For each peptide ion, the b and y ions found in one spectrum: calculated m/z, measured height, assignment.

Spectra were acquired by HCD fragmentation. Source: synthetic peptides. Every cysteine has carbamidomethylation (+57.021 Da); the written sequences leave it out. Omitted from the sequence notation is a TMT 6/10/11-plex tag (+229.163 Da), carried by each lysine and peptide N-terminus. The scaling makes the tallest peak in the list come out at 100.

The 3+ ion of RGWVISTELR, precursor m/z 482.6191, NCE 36
175.119 → 100.0 y1
193.639 → 12.0 b1²⁺
222.150 → 7.0 b2²⁺
288.203 → 70.0 y2
315.190 → 11.0 b3²⁺
364.724 → 14.0 b4²⁺
386.271 → 10.0 b1
417.246 → 10.0 y3
421.266 → 14.0 b5²⁺
464.782 → 15.0 b6²⁺
515.306 → 13.0 b7²⁺
518.293 → 13.0 y4
579.827 → 54.0 b8²⁺
605.325 → 62.0 y5
629.372 → 7.0 b3
636.369 → 14.0 b9²⁺
718.409 → 31.0 y6
728.440 → 11.0 b4
817.478 → 8.0 y7
841.525 → 4.0 b5
928.557 → 3.0 b6
1003.557 → 4.0 y8
1060.579 → 5.0 y9
1158.647 → 3.0 b8

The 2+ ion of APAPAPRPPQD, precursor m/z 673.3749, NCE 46
262.103 → 6.0 y2
301.207 → 41.0 b1
359.156 → 34.0 y3
398.260 → 8.0 b2
456.209 → 100.0 y4
469.297 → 29.0 b3
637.387 → 18.0 b5
709.363 → 15.0 y6
780.400 → 6.0 y7
877.453 → 19.0 y8
948.490 → 7.0 y9
1045.542 → 31.0 y10

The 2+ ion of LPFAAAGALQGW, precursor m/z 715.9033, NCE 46
205.097 → 21.0 y1
262.119 → 11.0 y2
343.254 → 94.0 b1
440.307 → 8.0 b2
587.375 → 40.0 b3
658.413 → 100.0 b4
729.450 → 57.0 b5
800.487 → 12.0 b6
857.508 → 29.0 b7
928.545 → 8.0 b8

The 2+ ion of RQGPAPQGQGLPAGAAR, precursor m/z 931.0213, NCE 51
175.119 → 100.0 y1
246.156 → 9.7 y2
317.193 → 5.6 y3
374.215 → 9.7 y4
386.271 → 66.7 b1
445.252 → 2.8 y5
511.291 → 9.7 b8²⁺
514.330 → 6.9 b2
542.305 → 18.1 y6
571.351 → 6.9 b3
575.320 → 8.3 b9²⁺
603.831 → 2.8 b10²⁺
655.389 → 2.8 y7
668.404 → 13.9 b4
739.441 → 12.5 b5
836.494 → 9.7 b6
897.490 → 4.2 y10
964.553 → 5.6 b7
1021.574 → 8.3 b8
1122.601 → 4.2 y12
1149.633 → 2.8 b9
1206.654 → 1.4 b10

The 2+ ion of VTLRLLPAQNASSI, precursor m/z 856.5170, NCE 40
132.102 → 15.0 y1
219.134 → 30.0 y2
306.166 → 5.0 y3
329.239 → 34.0 b1
430.286 → 17.0 b2
511.850 → 12.0 b7²⁺
543.370 → 10.0 b3
547.368 → 17.0 b8²⁺
611.398 → 66.0 b9²⁺
668.419 → 100.0 b10²⁺
699.471 → 22.0 b4
703.938 → 27.0 b11²⁺
747.454 → 15.0 b12²⁺
787.394 → 6.0 y8
790.970 → 3.0 b13²⁺
812.556 → 9.0 b5
925.640 → 14.0 b6
1022.692 → 1.0 b7
1093.729 → 7.0 b8
1169.664 → 2.0 y11
1221.788 → 7.0 b9
1282.748 → 2.0 y12
1335.831 → 3.0 b10
1383.795 → 3.0 y13

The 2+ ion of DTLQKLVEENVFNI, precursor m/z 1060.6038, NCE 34
246.145 → 5.0 y2
345.197 → 11.0 b1
393.213 → 2.0 y3
446.245 → 4.0 b2
559.329 → 4.0 b3
628.903 → 25.0 b7²⁺
687.387 → 5.0 b4
693.424 → 23.0 b8²⁺
757.945 → 30.0 b9²⁺
814.967 → 100.0 b10²⁺
864.501 → 49.0 b11²⁺
938.035 → 17.0 b12²⁺
995.057 → 15.0 b13²⁺
1044.645 → 4.0 b5
1157.729 → 4.0 b6
1256.798 → 4.0 b7
1385.840 → 3.0 b8
1514.883 → 1.0 b9
1628.926 → 3.0 b10

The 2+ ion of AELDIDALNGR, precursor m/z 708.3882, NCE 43
175.119 → 36.0 y1
232.140 → 16.0 y2
301.207 → 37.0 b1
346.183 → 9.0 y3
430.250 → 55.0 b2
459.267 → 6.0 y4
530.305 → 65.0 y5
543.334 → 18.0 b3
645.331 → 4.0 y6
658.361 → 100.0 b4
758.416 → 16.0 y7
771.445 → 7.0 b5
873.442 → 2.0 y8
886.472 → 48.0 b6
957.509 → 6.0 b7
986.527 → 2.0 y9

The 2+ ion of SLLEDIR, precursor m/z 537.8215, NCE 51
175.119 → 95.0 y1
288.203 → 100.0 y2
317.202 → 41.0 b1
403.230 → 2.0 y3
430.286 → 33.0 b2
543.370 → 16.0 b3
672.413 → 8.0 b4
787.440 → 6.0 b5

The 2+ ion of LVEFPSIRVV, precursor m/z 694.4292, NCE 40
217.155 → 12.0 y2
343.254 → 99.0 b1
442.323 → 63.0 b2
486.340 → 12.0 y4
571.365 → 100.0 b3
586.355 → 30.0 b8²⁺
670.425 → 26.0 y6
718.434 → 94.0 b4
817.493 → 60.0 y7
902.518 → 30.0 b6
946.536 → 23.0 y8
1015.603 → 10.0 b7
1045.604 → 38.0 y9

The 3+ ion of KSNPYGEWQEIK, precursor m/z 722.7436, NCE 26
245.184 → 2.0 y2²⁺
294.218 → 3.0 b1²⁺
337.734 → 4.0 b2²⁺
373.734 → 5.0 y4²⁺
376.276 → 50.0 y1
394.755 → 36.0 b3²⁺
443.282 → 10.0 b4²⁺
466.774 → 11.0 y5²⁺
489.360 → 46.0 y2
524.813 → 58.0 b5²⁺
553.324 → 22.0 b6²⁺
587.428 → 3.0 b1
617.845 → 100.0 b7²⁺
618.402 → 42.0 y3
674.460 → 2.0 b2
689.864 → 22.0 y9²⁺
710.885 → 75.0 b8²⁺
746.461 → 48.0 y4
774.914 → 72.0 b9²⁺
788.503 → 18.0 b3
839.435 → 69.0 b10²⁺
895.978 → 26.0 b11²⁺
932.540 → 27.0 y5
1061.583 → 6.0 y6
1105.641 → 3.0 b6
1118.604 → 22.0 y7
1234.683 → 11.0 b7
1281.668 → 3.0 y8
1378.720 → 8.0 y9
1420.763 → 4.0 b8

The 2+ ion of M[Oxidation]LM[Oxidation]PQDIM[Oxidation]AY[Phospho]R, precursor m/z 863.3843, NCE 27
175.119 → 37.0 y1
377.206 → 43.0 b1
489.186 → 7.0 y3
490.290 → 36.0 b2
545.225 → 7.0 y8²⁺
636.221 → 10.0 y4
637.325 → 88.0 b3
749.305 → 100.0 y5
977.463 → 58.0 b6
1089.443 → 74.0 y8
1236.479 → 9.0 y9
1237.583 → 6.0 b8
1349.563 → 15.0 y10

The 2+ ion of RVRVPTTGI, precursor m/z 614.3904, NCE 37
132.102 → 30.9 y1
189.123 → 55.3 y2
290.171 → 42.6 y3
370.758 → 24.5 b4²⁺
386.271 → 76.6 b1
391.219 → 7.4 y4
419.285 → 14.9 b5²⁺
469.809 → 28.7 b6²⁺
485.340 → 12.8 b2
488.271 → 88.3 y5
520.332 → 27.7 b7²⁺
548.843 → 100.0 b8²⁺
587.340 → 23.4 y6
641.441 → 28.7 b3
740.509 → 13.8 b4
743.441 → 22.3 y7
842.509 → 74.5 y8